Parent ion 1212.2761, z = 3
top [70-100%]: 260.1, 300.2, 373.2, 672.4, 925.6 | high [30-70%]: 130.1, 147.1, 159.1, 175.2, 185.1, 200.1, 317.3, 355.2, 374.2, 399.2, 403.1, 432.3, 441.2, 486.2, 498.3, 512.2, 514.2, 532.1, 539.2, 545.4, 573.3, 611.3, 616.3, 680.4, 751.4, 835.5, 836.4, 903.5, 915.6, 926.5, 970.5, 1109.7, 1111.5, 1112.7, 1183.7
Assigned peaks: 925.6 y9, 373.2 b3, 260.1 b2, 672.4 b5, 926.5 y9 M+1, 616.3 y6, 545.4 y5, 1111.5 y11, 147.1 y1, 835.5 b6, 432.3 y4, 159.1 Imm-W, 355.2 b3-H2O, 486.2 b4, 317.3 y3, 836.4 b6 M+1
Suggested sequence: MQLLWYPATTWDTSLPSFAENADAPVLAIDAVK
Confidence in the match: very likely
Modifications: none; Formula: C168H252N38O50S; Calculated mass: 3633.8065 Da; Bonds covered: 12 of 32; Order not fixed by the main ion series: M1-Q2, P7-A22, D23-A24, P25-L27, A31-V32

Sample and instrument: organism=Mycolicibacterium smegmatis. Cleaved with trypsin. For these measurements the instrument was Orbitrap Fusion. Fragment masses are of low resolution, good to about 0.5 m/z.